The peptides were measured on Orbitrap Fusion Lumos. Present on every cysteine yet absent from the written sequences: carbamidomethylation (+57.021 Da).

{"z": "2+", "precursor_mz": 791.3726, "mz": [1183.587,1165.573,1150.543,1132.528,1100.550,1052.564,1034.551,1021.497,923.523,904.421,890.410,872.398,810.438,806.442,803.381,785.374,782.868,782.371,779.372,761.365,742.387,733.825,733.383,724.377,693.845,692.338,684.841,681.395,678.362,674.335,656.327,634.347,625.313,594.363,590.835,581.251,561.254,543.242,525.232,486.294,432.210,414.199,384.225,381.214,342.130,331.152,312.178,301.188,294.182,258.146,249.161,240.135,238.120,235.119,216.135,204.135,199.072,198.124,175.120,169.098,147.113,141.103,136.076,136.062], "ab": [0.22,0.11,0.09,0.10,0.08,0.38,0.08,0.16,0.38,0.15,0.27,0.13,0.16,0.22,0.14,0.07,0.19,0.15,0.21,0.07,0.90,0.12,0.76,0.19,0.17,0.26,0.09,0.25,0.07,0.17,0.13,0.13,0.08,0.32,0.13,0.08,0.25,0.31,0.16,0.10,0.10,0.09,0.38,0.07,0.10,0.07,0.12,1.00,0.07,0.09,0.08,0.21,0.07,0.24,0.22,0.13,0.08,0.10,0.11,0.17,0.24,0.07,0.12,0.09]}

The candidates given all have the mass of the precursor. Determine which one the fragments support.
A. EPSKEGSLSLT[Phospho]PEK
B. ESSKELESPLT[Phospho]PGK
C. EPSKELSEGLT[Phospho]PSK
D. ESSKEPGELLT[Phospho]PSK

Choice B, ESSKELESPLT[Phospho]PGK.

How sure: 99%
Ion assignments: 301.188 [y3+], 742.387 [p-H3PO4++], 923.523 [y9-H3PO4+], 384.225 [y4-H3PO4+], 1052.564 [y10-H3PO4+], 594.363 [y6-H3PO4+], 543.242 [b5-H2O+], 890.410 [b8+], 692.338 [y6+], 561.254 [b5+], 681.395 [y7-H3PO4+], 147.113 [y1+], 216.135 [SK internal], 1183.587 [b11-H3PO4+], 240.135 [KE-H2O internal], 779.372 [y7+], 782.868 [p-NH3++], 674.335 [b6+], 810.438 [y8-H3PO4+], 1021.497 [y9+], 782.371 [p-H2O++], 803.381 [b7+], 590.835 [y11-H3PO4++], 204.135 [y2+], 872.398 [b8-H2O+], 656.327 [b6-H2O+], 634.347 [y12-H3PO4++], 198.124 [SK-H2O internal], 1132.528 [y10-H2O+], 432.210 [b4+], 258.146 [KE internal], 1150.543 [y10+], 414.199 [b4-H2O+], 199.072 [b2-H2O+], 1100.550 [b10+], 761.365 [y7-H2O+], 785.374 [b7-H2O+]